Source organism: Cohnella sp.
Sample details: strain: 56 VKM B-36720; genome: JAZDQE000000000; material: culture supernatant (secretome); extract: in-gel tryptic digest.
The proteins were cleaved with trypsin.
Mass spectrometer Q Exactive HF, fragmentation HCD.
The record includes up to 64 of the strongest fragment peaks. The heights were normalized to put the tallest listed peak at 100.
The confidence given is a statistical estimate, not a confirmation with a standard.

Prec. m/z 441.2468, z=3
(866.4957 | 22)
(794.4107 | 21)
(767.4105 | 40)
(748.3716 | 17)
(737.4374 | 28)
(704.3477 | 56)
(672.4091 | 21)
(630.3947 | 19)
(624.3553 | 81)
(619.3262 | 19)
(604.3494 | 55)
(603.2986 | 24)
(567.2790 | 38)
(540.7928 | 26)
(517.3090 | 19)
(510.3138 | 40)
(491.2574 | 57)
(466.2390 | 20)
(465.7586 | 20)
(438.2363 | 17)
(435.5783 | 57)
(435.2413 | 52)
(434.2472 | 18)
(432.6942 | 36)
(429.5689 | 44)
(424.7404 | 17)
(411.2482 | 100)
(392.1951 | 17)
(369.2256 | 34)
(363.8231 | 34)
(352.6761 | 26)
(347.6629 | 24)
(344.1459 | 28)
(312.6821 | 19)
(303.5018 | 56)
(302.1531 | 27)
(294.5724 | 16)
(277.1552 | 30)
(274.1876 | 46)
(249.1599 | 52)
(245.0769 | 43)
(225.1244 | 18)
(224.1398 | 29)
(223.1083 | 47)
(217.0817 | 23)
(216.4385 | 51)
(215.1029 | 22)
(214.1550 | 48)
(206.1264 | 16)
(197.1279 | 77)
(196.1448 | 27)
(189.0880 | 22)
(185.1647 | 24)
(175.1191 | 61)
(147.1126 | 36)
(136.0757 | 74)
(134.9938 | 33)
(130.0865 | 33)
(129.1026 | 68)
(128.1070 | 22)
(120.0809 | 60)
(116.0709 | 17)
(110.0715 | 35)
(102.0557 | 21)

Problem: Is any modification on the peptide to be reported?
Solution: No, none to report.

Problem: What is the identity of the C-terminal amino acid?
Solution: Residue: arginine (R).

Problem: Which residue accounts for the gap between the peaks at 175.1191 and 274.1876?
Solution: Here the gap is 99.0685, a match for valine (V) with its residue mass of 99.0684.

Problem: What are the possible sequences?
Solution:
* QLVDELNVHVR (confidence 0.99)

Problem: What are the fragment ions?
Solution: imm(E) (102.06), imm(H) (110.07), y1 (175.12), y3²⁺ (206.13), a2 (214.16), b2-H2O (224.14), b2-NH3 (225.12), y2 (274.19), y5²⁺ (312.68), int. VDE (344.15), y6²⁺ (369.23), y3 (411.25), y7-H2O²⁺ (424.74), precursor-H2O³⁺ (435.24), precursor-H2O³⁺ M+1 (435.58), b4-H2O (438.24), y8²⁺ (491.26), y4 (510.31), y9²⁺ (540.79), b5-H2O (567.28), y5 (624.36), y6 (737.44), b7-H2O (794.41), y7 (866.50)